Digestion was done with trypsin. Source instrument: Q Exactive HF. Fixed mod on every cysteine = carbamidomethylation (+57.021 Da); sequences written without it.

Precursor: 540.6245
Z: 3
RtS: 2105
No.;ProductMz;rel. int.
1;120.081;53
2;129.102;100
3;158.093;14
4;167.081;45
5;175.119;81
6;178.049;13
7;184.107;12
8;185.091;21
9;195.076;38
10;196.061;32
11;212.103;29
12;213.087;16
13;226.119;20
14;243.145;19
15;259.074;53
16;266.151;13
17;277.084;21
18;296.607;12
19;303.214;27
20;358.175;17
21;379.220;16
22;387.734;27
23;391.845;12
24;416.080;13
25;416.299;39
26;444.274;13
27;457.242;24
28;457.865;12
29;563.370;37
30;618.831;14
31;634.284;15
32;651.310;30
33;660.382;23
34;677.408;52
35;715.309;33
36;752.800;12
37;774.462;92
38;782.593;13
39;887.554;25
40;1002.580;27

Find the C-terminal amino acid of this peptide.
Arginine (R).

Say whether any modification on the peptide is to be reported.
Modified: yes (oxidation on M2).

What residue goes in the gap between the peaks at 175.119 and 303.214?
The residue matching the gap of 128.095 is lysine (K), residue mass 128.095.

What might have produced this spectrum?
EM(ox)VNKDLPNFLKR - confident, 99%

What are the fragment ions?
175.12 [y1+]; 303.21 [y2+]; 416.30 [y3+]; 563.37 [y4+]; 677.41 [y5+]; 774.46 [y6+]; 387.73 [y6++]; 887.55 [y7+]; 444.27 [y7++]; 1002.58 [y8+]; 277.08 [b2+]; 158.09 [y1-NH3+]; 660.38 [y5-NH3+]; 379.22 [y6-NH3++]; 213.09 [b2-CH4SO+]; 259.07 [b2-H2O+]; 715.31 [b6-H2O+]; 184.11 [int. PN-CO]; 212.10 [int. PN]; 243.15 [int. NK]; 358.18 [int. NKD]; 457.24 [int. VNKD]; 120.08 [immonium F]

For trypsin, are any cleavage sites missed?
The chain stayed uncut after K5 and K12, which makes 2.

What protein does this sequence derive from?
Protein S100-A9 (S100a9, P50116, Rattus norvegicus), residues 40 to 52.